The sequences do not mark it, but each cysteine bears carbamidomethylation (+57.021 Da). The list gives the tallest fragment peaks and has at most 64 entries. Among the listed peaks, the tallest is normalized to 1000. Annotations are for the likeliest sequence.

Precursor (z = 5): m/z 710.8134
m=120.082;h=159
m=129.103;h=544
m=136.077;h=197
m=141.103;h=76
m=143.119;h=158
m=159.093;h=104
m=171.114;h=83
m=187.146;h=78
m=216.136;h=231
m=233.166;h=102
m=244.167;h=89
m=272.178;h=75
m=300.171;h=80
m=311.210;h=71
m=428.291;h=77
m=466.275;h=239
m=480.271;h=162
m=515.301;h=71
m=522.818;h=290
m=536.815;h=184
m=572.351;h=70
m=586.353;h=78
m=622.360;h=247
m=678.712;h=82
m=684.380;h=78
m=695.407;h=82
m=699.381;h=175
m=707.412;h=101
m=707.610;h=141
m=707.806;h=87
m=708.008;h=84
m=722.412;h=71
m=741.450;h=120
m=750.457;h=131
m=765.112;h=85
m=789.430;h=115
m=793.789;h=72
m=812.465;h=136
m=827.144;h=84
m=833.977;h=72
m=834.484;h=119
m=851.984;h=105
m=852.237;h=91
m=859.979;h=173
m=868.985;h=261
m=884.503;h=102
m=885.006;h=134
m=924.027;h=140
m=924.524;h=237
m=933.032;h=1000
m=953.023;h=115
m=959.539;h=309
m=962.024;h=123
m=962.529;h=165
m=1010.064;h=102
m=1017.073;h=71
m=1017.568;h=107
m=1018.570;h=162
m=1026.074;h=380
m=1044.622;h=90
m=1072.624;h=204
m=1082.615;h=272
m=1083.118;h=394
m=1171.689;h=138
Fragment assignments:
| m/z | ion |
|---|---|
| 622.36 | y5+ |
| 833.98 | y13++ |
| 884.50 | y14++ |
| 933.03 | y15++ |
| 1026.07 | y16++ |
| 684.38 | y16+++ |
| 1082.62 | y17++ |
| 793.79 | y19+++ |
| 171.11 | b2+ |
| 699.38 | b6+ |
| 812.47 | b7+ |
| 959.54 | b8+ |
| 480.27 | b8++ |
| 1072.62 | b9+ |
| 536.82 | b9++ |
| 1171.69 | b10+ |
| 586.35 | b10++ |
| 750.46 | b13++ |
| 129.10 | y1-H2O+ |
| 924.03 | y15-H2O++ |
| 924.52 | y15-NH3++ |
| 1017.07 | y16-H2O++ |
| 1017.57 | y16-NH3++ |
| 141.10 | b3-H2O++ |
| 741.45 | b13-H2O++ |
| 834.48 | b14-H2O++ |
| 143.12 | a2+ |
| 1044.62 | a9+ |
| 707.41 | precursor-NH3^5 |
| 216.14 | internal SK |
| 272.18 | internal LW-CO |
| 300.17 | internal LW |
| 428.29 | internal IVSK |
| 515.30 | internal SKLW |
| 120.08 | F immonium |
| 159.09 | W immonium |
| 707.61 | precursor-NH3^5 13C |
| 707.81 | precursor-NH3^5 13C2 |
| 708.01 | precursor-NH3^5 13C3 |
| 885.01 | y14++ 13C |
| 1083.12 | y17++ 13C |
Peptide matches:
1) AVKREDLFIVSKLWPTFFERPLVRKAFEK, good
Modified residues: none; Error: +7.9 ppm; Share of listed intensity explained: 71%; Bond coverage: 12 of 28; Protein match: Aldo-keto reductase family 1 member B10 (AKR1B10, O60218); Location: 67-95

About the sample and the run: Sample source (organism): Homo sapiens. Proteins were cut into peptides with trypsin. Fragmentation technique: HCD.